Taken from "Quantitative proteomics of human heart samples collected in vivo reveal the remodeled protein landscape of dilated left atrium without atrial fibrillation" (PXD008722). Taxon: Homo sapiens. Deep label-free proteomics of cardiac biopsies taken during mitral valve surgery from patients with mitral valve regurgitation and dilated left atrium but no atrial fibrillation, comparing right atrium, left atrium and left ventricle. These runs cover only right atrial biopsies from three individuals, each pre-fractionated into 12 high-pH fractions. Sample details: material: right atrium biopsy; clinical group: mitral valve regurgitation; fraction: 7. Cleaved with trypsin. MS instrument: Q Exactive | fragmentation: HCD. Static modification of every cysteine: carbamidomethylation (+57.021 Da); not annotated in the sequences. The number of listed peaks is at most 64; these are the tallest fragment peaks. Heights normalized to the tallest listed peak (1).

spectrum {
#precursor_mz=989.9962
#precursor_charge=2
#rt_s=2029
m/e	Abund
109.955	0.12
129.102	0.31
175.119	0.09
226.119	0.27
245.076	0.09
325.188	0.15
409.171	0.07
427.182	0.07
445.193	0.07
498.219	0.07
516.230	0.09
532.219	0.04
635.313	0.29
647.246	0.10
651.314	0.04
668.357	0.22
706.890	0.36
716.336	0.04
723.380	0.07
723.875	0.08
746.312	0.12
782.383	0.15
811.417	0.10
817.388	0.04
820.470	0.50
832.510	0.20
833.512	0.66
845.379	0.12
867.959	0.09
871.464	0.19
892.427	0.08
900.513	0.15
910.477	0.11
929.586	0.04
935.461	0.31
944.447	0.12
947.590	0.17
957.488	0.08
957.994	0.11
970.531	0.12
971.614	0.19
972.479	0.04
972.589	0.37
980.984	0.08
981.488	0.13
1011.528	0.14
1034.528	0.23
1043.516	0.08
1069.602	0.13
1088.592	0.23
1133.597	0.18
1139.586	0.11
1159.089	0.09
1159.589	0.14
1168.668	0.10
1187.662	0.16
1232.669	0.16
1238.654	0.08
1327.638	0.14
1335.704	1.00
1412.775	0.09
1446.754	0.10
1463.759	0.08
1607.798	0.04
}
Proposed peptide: EDLSAQPVQTKFPAYER - very strong, 99%
Elemental formula: C88H135N23O29
Calculated mass: 1977.9796 Da
Precursor mass error: -0.9 ppm
Intensity explained: 34%
Bond coverage: 12 of 16
From protein: Tight junction protein 1 (TJP1, Q07157)
Position in protein: 619-635
Precursor neutral mass: 1977.978 Da
Stretches of unproven order: E1-D2, P13-E16
What each peak is:
y1 175.119
b2 245.076
internal QPV 325.188
b4-H2O 427.182
b4 445.193
b5-H2O 498.219
b5 516.230
y5 635.313
y11++ 668.357
y12-H2O++ 723.380
y12-NH3++ 723.875
y6 782.383
y14++ 811.417
y15++ 867.959
y7 910.477
precursor-H2O++ 980.984
precursor-NH3++ 981.488
y8 1011.528
y9 1139.586
y10 1238.654
b12-NH3 1327.638
y11 1335.704
y12 1463.759